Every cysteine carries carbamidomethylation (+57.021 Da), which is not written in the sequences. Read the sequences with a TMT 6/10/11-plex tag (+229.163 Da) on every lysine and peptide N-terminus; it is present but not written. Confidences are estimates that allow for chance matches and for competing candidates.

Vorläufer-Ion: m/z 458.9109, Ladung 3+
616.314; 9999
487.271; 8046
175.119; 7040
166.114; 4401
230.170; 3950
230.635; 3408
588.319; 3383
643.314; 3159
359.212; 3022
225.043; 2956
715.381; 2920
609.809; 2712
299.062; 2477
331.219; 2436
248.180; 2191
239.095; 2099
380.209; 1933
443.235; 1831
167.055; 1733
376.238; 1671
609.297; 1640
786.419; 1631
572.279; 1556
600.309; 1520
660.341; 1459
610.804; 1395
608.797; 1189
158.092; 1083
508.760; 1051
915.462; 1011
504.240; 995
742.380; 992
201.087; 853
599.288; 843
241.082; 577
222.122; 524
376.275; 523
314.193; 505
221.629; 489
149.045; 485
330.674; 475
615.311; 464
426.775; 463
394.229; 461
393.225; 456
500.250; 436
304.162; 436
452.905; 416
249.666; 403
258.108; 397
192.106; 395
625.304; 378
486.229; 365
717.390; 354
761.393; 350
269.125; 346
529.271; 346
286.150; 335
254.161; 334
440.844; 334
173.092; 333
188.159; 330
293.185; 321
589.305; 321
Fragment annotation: y1 at 175.119, y2 at 331.219, y2^2 at 166.114, y3^2 at 230.635, y4 at 589.305, y5 at 660.341, y5^2 at 330.674, y6^2 at 380.209, y8^2 at 508.760, b1 at 359.212, b2 at 487.271, b3 at 616.314, b4 at 715.381, b5 at 786.419, b6 at 915.462, y1-17 at 158.092, y2-17 at 314.193, y3-17 at 443.235, y3-18^2 at 221.629, y3-17^2 at 222.122, y4-17 at 572.279, y4-18^2 at 286.150, y5-17 at 643.314, y6-17 at 742.380, y8-17^2 at 500.250, b3-17 at 599.288, a3 at 588.319, precursor-18^3 at 452.905, internal-AE-28 at 173.092, internal-AE at 201.087, internal-QE at 258.108, internal-AEER at 486.229, cleaved tag at 230.170
Top candidate: EQEVAEERR (near certain, 99%)
PTMs: only the fixed ones | Calculated mass: 1373.7102 Da | Precursor mass error: +0.5 ppm | Intensity explained: 70% | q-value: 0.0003 | Species: Homo sapiens | Observed mass: 1373.711 Da

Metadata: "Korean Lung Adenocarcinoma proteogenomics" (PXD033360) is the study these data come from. Organism: Homo sapiens. The sample: material: lung tissue; clinical group: never-smoker lung adenocarcinoma without EGFR or ALK alteration; extract: tryptic peptides, high-pH reversed-phase fraction, global proteome; fraction: 15. The protein sample was treated with trypsin for digestion. How were the spectra acquired? On Q Exactive, using HCD.